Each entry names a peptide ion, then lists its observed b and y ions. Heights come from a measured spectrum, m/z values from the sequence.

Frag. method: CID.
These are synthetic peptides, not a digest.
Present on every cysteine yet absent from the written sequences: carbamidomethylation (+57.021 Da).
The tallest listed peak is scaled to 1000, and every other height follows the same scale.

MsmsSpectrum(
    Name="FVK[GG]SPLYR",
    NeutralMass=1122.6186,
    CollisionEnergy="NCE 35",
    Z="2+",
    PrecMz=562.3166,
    mz_values=[175.119, 247.144, 338.182, 439.248, 451.266, 489.282, 548.319, 576.314, 635.351, 673.367, 786.451, 877.489, 949.514, 976.557],
    intensity_values=[20, 80, 40, 1000, 20, 670, 350, 60, 900, 20, 30, 460, 40, 20],
    ann=["y_1", "b_2", "y_2", "y_6 2+", "y_3", "b_3", "y_4", "b_4", "y_5", "b_5", "b_6", "y_6", "b_7", "y_7"]
)

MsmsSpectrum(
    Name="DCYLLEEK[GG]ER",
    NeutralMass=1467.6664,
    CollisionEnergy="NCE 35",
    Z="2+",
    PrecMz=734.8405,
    mz_values=[276.065, 304.162, 439.128, 459.238, 546.299, 552.212, 597.312, 665.296, 675.342, 677.327, 794.339, 804.385, 917.469, 923.382, 1030.553, 1165.519, 1193.616, 1294.562],
    intensity_values=[150, 90, 430, 30, 300, 380, 140, 300, 540, 420, 170, 1000, 940, 90, 360, 70, 180, 80],
    ann=["b_2", "y_2", "b_3", "y_6 2+", "y_3", "b_4", "y_8 2+", "b_5", "y_4", "y_9 2+", "b_6", "y_5", "y_6", "b_7", "y_7", "b_8", "y_8", "b_9"]
)

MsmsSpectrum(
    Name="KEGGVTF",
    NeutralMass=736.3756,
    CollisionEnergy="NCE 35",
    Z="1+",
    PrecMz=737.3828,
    mz_values=[258.145, 267.134, 315.166, 366.202, 372.188, 471.256, 480.245, 572.304, 609.288],
    intensity_values=[180, 160, 320, 20, 70, 1000, 70, 720, 110],
    ann=["b_2", "y_2", "b_3", "y_3", "b_4", "b_5", "y_5", "b_6", "y_6"]
)

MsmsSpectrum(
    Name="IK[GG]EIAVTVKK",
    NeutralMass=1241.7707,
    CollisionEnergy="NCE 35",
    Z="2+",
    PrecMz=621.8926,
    mz_values=[275.208, 356.229, 374.276, 384.734, 475.324, 485.272, 548.840, 565.351, 574.392, 598.356, 645.429, 669.393, 758.513, 768.461, 869.509, 887.556, 968.578, 1096.672, 1129.694],
    intensity_values=[90, 130, 60, 10, 310, 230, 20, 750, 140, 140, 280, 90, 340, 230, 200, 1000, 250, 70, 30],
    ann=["y_2", "b_2", "y_3", "b_6 2+", "y_4", "b_3", "b_9 2+", "y_9 2+", "y_5", "b_4", "y_6", "b_5", "y_7", "b_6", "b_7", "y_8", "b_8", "b_9", "y_9"]
)

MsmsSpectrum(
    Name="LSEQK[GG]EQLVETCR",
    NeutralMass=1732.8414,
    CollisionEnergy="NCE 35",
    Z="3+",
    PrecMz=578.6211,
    mz_values=[201.123, 330.166, 332.658, 335.150, 389.200, 415.206, 436.197, 453.229, 458.225, 479.235, 517.750, 535.777, 565.240, 585.312, 638.819, 649.833, 664.308, 700.362, 702.849, 767.370, 777.392, 780.372, 810.886, 829.405, 905.451, 957.464, 1070.548, 1169.616],
    intensity_values=[30, 20, 90, 70, 60, 30, 350, 90, 140, 260, 120, 640, 1000, 160, 70, 130, 820, 190, 50, 250, 220, 20, 110, 110, 30, 100, 60, 10],
    ann=["b_2", "b_3", "y_5 2+", "y_2", "y_6 2+", "b_6 2+", "y_3", "y_7 2+", "b_4", "b_7 2+", "y_8 2+", "b_8 2+", "y_4", "b_9 2+", "y_9 2+", "b_10 2+", "y_5", "b_5", "y_10 2+", "y_11 2+", "y_6", "b_12 2+", "y_12 2+", "b_6", "y_7", "b_7", "b_8", "b_9"]
)

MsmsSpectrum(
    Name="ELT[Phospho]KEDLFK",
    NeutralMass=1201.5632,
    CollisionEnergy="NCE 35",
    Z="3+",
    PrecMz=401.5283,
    mz_values=[147.113, 204.136, 243.134, 261.650, 276.625, 294.181, 326.171, 341.146, 390.219, 407.265, 424.148, 480.726, 522.292, 528.736, 552.243, 779.430],
    intensity_values=[50, 130, 20, 160, 30, 400, 50, 540, 1000, 300, 10, 80, 320, 20, 10, 60],
    ann=["y_1", "y_3 2+", "b_2", "y_4 2+", "b_4 2+", "y_2", "y_5 2+", "b_5 2+", "y_6 2+", "y_3", "b_3", "y_7 2+", "y_4", "b_8 2+", "b_4", "y_6"]
)

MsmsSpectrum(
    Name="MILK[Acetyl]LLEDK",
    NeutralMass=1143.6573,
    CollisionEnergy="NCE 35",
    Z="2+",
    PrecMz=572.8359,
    mz_values=[245.132, 262.140, 264.664, 309.179, 358.216, 377.748, 391.182, 442.270, 450.774, 499.783, 504.266, 507.316, 528.321, 617.350, 641.405, 754.490, 787.456, 883.532, 900.540, 998.559, 1013.624],
    intensity_values=[190, 120, 10, 10, 200, 40, 250, 30, 490, 60, 240, 50, 530, 350, 170, 270, 370, 250, 1000, 140, 40],
    ann=["b_2", "y_2", "b_4 2+", "y_5 2+", "b_3", "b_6 2+", "y_3", "b_7 2+", "y_7 2+", "b_8 2+", "y_4", "y_8 2+", "b_4", "y_5", "b_5", "b_6", "y_6", "b_7", "y_7", "b_8", "y_8"]
)

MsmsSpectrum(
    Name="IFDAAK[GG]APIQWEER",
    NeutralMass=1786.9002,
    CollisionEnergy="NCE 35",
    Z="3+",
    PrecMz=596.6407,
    mz_values=[175.119, 217.106, 261.160, 304.162, 310.145, 374.175, 376.187, 380.703, 416.222, 430.717, 433.204, 447.224, 464.748, 479.243, 514.762, 518.261, 521.290, 585.319, 619.283, 635.831, 671.349, 678.359, 706.868, 742.880, 747.342, 760.399, 764.381, 807.402, 831.436, 837.915, 860.426, 928.489, 957.479, 1028.516, 1041.573],
    intensity_values=[20, 20, 230, 60, 50, 50, 150, 30, 30, 80, 80, 90, 20, 260, 440, 300, 80, 490, 180, 460, 340, 30, 450, 40, 150, 280, 1000, 50, 140, 340, 40, 10, 80, 90, 20],
    ann=["y_1", "y_3 2+", "b_2", "y_2", "y_4 2+", "y_5 2+", "b_3", "b_6 2+", "b_7 2+", "y_6 2+", "y_3", "b_4", "b_8 2+", "y_7 2+", "y_8 2+", "b_5", "b_9 2+", "b_10 2+", "y_4", "y_9 2+", "y_10 2+", "b_11 2+", "y_11 2+", "b_12 2+", "y_5", "b_6", "y_12 2+", "b_13 2+", "b_7", "y_13 2+", "y_6", "b_8", "y_7", "y_8", "b_9"]
)

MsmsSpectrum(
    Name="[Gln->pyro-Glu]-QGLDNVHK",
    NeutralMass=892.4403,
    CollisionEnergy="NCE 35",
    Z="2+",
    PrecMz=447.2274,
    mz_values=[147.113, 169.061, 249.145, 282.145, 284.172, 306.659, 363.201, 374.175, 383.240, 391.711, 397.172, 497.283, 511.215, 610.283, 612.310, 747.342],
    intensity_values=[150, 20, 70, 250, 290, 120, 150, 10, 270, 30, 460, 1000, 210, 330, 200, 480],
    ann=["y_1", "b_2", "y_4 2+", "b_3", "y_2", "y_5 2+", "y_6 2+", "b_7 2+", "y_3", "y_7 2+", "b_4", "y_4", "b_5", "b_6", "y_5", "b_7"]
)

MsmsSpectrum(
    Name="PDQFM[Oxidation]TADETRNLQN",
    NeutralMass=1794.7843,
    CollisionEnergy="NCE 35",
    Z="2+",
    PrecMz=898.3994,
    mz_values=[261.119, 341.146, 374.203, 488.246, 581.278, 635.249, 644.347, 654.796, 711.801, 728.330, 736.297, 745.395, 768.343, 792.360, 807.334, 832.373, 849.873, 874.438, 922.361, 989.465, 1051.404, 1060.502, 1152.451, 1161.549, 1308.552, 1422.595, 1455.653, 1535.679],
    intensity_values=[11, 108, 21, 86, 11, 75, 140, 32, 151, 86, 75, 301, 280, 108, 86, 1000, 118, 215, 183, 215, 75, 129, 43, 215, 183, 75, 65, 172],
    ann=["y_2", "b_3", "y_3", "y_4", "y_10 2+", "b_5", "y_5", "y_11 2+", "b_12 2+", "y_12 2+", "b_6", "y_6", "b_13 2+", "y_13 2+", "b_7", "b_14 2+", "y_14 2+", "y_7", "b_8", "y_8", "b_9", "y_9", "b_10", "y_10", "b_11", "b_12", "y_12", "b_13"]
)

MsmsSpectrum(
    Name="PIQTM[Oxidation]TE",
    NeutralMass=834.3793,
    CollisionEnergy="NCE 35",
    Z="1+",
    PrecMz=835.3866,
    mz_values=[249.108, 339.203, 396.144, 440.250, 497.191, 587.286, 625.250, 688.333, 738.334],
    intensity_values=[71, 929, 89, 339, 339, 1000, 625, 554, 54],
    ann=["y_2", "b_3", "y_3", "b_4", "y_4", "b_5", "y_5", "b_6", "y_6"]
)

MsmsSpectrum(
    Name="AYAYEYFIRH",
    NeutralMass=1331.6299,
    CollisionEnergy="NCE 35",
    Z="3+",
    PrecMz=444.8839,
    mz_values=[156.077, 235.108, 306.145, 368.200, 425.262, 432.722, 514.253, 549.772, 572.330, 589.287, 598.251, 631.304, 735.394],
    intensity_values=[50, 160, 30, 20, 20, 40, 170, 1000, 20, 50, 20, 150, 10],
    ann=["y_1", "b_2", "b_3", "y_5 2+", "y_3", "y_6 2+", "y_7 2+", "y_8 2+", "y_4", "b_9 2+", "b_5", "y_9 2+", "y_5"]
)

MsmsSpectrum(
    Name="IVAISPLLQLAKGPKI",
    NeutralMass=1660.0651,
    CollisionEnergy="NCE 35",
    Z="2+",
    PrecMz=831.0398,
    mz_values=[284.197, 357.250, 397.281, 414.271, 484.313, 542.366, 581.366, 589.387, 613.403, 624.408, 632.903, 689.445, 694.450, 724.964, 726.487, 765.492, 774.498, 807.534, 854.546, 935.592, 967.630, 1048.677, 1080.714, 1119.714, 1177.767, 1247.809, 1264.799, 1304.830, 1377.883, 1448.920],
    intensity_values=[120, 20, 40, 150, 50, 120, 30, 220, 90, 30, 350, 190, 50, 670, 120, 70, 260, 40, 140, 60, 120, 50, 40, 80, 1000, 50, 690, 40, 70, 110],
    ann=["b_3", "y_3", "b_4", "y_4", "b_5", "y_5", "b_6", "y_11 2+", "y_6", "b_12 2+", "y_12 2+", "y_13 2+", "b_7", "y_14 2+", "y_7", "b_15 2+", "y_15 2+", "b_8", "y_8", "b_9", "y_9", "b_10", "y_10", "b_11", "y_11", "b_12", "y_12", "b_13", "y_13", "y_14"]
)

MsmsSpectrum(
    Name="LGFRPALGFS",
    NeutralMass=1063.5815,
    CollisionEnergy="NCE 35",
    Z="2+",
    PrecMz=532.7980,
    mz_values=[253.118, 310.140, 318.181, 406.742, 423.224, 447.745, 474.282, 476.256, 480.277, 571.335, 591.314, 642.372, 747.415, 755.456, 812.478, 894.483, 951.505, 959.546],
    intensity_values=[30, 20, 10, 40, 60, 30, 100, 30, 1000, 10, 60, 50, 20, 150, 160, 10, 10, 30],
    ann=["y_2", "y_3", "b_3", "b_8 2+", "y_4", "y_8 2+", "b_4", "y_9 2+", "b_9 2+", "b_5", "y_6", "b_6", "y_7", "b_7", "b_8", "y_8", "y_9", "b_9"]
)